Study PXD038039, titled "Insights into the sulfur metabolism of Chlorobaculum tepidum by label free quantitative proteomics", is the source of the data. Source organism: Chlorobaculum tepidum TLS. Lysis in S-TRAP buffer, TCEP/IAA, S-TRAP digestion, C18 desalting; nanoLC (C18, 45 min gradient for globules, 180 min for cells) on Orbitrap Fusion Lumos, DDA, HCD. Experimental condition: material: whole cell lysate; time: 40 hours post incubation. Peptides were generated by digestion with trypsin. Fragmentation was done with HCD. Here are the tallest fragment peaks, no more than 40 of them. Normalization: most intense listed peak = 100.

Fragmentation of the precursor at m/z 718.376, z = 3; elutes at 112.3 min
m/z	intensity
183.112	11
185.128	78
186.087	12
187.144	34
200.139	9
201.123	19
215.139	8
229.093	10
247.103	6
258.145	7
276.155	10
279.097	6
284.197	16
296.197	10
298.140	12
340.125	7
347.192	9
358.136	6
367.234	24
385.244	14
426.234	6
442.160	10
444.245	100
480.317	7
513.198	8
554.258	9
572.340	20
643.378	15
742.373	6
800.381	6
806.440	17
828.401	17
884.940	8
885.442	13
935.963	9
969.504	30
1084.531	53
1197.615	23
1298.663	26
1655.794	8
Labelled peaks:
276.16  y2+ +EK
347.19  y3+ +A
444.25  y4+ +P
572.34  y5+ +K
643.38  y6+ +A
806.44  y7+ +Y
969.50  y8+ +Y
1084.53  y9+ +D
1197.62  y10+ +I
1298.66  y11+ +T
742.37  y13++ +GQ
1655.79  y15+ +GD
828.40  y15++
884.94  y16++ +L
185.13  b2+ +AI
284.20  b3+ +V
385.24  b4+ +T
258.15  y2-H2O+
426.23  y4-H2O+
367.23  b4-H2O+
480.32  b5-H2O+
183.11  int(VT-H2O)
186.09  int(GQ)
187.14  int(TL-CO)
200.14  int(AK)
201.12  int(VT)
215.14  int(TL)
279.10  int(DY)
298.14  int(PAE)
358.14  int(GDGQ)
442.16  int(DYY)
513.20  int(DYYA)
885.44  y16++ iso1
Candidate peptides:
#1 AIVTLGDGQTIDYYAKPAEK, probability 0.99
Mods: none; Chemical formula: C97H153N23O32; Monoisotopic mass: 2152.1052 Da; Explained intensity: 92%; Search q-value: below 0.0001; Protein match: Large ribosomal subunit protein uL23 (rplW, Q8KAH4); Location: 81-100; Species: Chlorobaculum tepidum; Observed mass: 2152.106 Da